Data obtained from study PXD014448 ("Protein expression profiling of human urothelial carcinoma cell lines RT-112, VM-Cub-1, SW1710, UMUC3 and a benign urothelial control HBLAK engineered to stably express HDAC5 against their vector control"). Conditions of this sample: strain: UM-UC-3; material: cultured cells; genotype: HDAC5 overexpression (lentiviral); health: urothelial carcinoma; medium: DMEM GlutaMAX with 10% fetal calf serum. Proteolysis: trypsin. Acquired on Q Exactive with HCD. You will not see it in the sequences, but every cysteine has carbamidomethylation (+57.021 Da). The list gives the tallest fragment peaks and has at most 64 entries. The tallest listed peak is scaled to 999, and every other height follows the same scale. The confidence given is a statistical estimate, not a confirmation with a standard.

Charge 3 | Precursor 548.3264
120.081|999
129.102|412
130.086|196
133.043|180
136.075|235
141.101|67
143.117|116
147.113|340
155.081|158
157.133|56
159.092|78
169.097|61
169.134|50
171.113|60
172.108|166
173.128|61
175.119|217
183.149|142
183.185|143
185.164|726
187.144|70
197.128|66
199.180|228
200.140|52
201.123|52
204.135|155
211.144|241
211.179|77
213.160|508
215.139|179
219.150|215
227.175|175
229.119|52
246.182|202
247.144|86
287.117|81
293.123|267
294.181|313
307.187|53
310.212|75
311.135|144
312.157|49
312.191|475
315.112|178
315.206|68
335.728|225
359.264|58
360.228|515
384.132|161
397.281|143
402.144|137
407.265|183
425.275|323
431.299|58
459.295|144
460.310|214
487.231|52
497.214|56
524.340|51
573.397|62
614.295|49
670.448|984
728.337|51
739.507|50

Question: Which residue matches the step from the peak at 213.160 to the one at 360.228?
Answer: The distance between the peaks is 147.068, which fits the residue mass of phenylalanine (F), 147.068.

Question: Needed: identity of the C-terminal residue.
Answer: Residue: lysine (K).

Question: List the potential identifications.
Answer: IVFVPGCSIPLTIVK
Confidence: 0.99

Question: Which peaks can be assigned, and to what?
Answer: 120.081 imm(F); 129.102 y1-18; 130.086 y1-17; 133.043 imm(C(cam)); 147.113 y1; 155.081 int. PG; 169.134 int. VP-28; 173.128 int. SI-28; 183.149 int. IP-28; 185.164 a2; 187.144 int. LT-28; 197.128 int. VP; 201.123 int. SI; 211.144 int. IP; 213.160 b2; 215.139 int. LT; 219.150 int. VF-28; 246.182 y2; 247.144 int. VF; 294.181 int. PLT-18; 312.191 int. PLT; 315.112 int. PGC; 335.728 y6^2+; 359.264 y3; 360.228 b3; 402.144 int. PGCS; 425.275 int. IPLT; 431.299 a4; 459.295 b4; 460.310 y4; 524.340 int. PLTIV; 573.397 y5; 670.448 y6

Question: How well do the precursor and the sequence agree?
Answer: The calculated m/z comes out at 548.3249, for an error of +2.8 ppm.

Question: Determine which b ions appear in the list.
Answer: b2, b3 and b4.

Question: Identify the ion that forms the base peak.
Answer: m/z 120.081 = imm(F); the immonium ion of phenylalanine.